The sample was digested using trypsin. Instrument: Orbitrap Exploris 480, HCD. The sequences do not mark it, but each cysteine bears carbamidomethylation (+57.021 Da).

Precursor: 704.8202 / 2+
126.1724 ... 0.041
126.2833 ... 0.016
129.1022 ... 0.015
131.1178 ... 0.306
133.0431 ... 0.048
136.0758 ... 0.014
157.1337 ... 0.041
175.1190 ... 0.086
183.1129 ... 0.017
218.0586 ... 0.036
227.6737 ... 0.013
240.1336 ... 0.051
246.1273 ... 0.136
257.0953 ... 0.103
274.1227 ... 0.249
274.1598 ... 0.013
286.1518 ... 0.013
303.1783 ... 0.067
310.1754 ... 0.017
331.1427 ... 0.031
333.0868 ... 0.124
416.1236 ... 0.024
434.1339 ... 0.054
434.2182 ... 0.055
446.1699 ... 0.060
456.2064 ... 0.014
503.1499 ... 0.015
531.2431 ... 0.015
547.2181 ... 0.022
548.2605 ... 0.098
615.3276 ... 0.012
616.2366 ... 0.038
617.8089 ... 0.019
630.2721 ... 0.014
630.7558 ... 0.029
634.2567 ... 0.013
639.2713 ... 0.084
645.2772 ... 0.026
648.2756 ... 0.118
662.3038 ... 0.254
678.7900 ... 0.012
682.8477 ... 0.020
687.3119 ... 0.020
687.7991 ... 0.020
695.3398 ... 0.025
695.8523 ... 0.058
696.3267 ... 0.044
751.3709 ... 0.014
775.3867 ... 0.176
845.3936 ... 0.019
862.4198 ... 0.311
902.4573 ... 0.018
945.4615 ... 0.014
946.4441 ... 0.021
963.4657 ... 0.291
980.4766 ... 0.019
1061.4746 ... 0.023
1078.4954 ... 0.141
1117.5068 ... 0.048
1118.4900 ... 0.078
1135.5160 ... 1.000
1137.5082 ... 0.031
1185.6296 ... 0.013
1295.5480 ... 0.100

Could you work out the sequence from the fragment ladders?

The 2+ precursor ion, m/z 704.8202, has neutral mass 1407.626 Da.

From a start of water plus a proton (19.018), the y ions read from the C-terminal end:
y1 175.1190: +156.1012 = R
y2 303.1783: +128.0593 = Q
y3 434.2182: +131.0399 = M
y4 548.2605: +114.0423 = N
y5 662.3038: +114.0433 = N
y6 775.3867: +113.0829 = L/I
y7 862.4198: +87.0331 = S
y8 963.4657: +101.0459 = T
y9 1078.4954: +115.0297 = D
y10 1135.5160: +57.0206 = G
y11 1295.5480: +160.0320 = C(+57.02)
Beyond the last y ion, up to the whole peptide (MH+): 113.09 = L/I

b series | from N-terminus | start H+ (1.007):
b2 274.1227: +273.1154 = a gap that may be C(+57.02) + L/I, or S + W (this step gives no order)
b3 331.1427: +57.0200 = G
b4 446.1699: +115.0272 = D
b5 547.2181: +101.0482 = T

LCGDTSLNNMQR is the matched peptide, and its calculated mass is 1407.623 Da. The mass differences alone cannot distinguish L from I.

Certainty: very high, 99%
What each peak is:
1135.5160: y10
862.4198: y7
963.4657: y8
662.3038: y5
274.1227: b2
775.3867: y6
1078.4954: y9
246.1273: a2
333.0868: CGD internal
648.2756: y11²⁺
1295.5480: y11
548.2605: y4
175.1190: y1
639.2713: y11-H2O²⁺
1118.4900: y10-NH3
303.1783: y2
446.1699: b4
434.2182: y3
434.1339: CGDT internal
133.0431: immonium C(cam)
1117.5068: y10-H2O
616.2366: b6-H2O
218.0586: CG internal
331.1427: b3
645.2772: y5-NH3
1061.4746: y9-NH3
547.2181: b5
946.4441: y8-NH3
845.3936: y7-NH3
945.4615: y8-H2O
286.1518: y2-NH3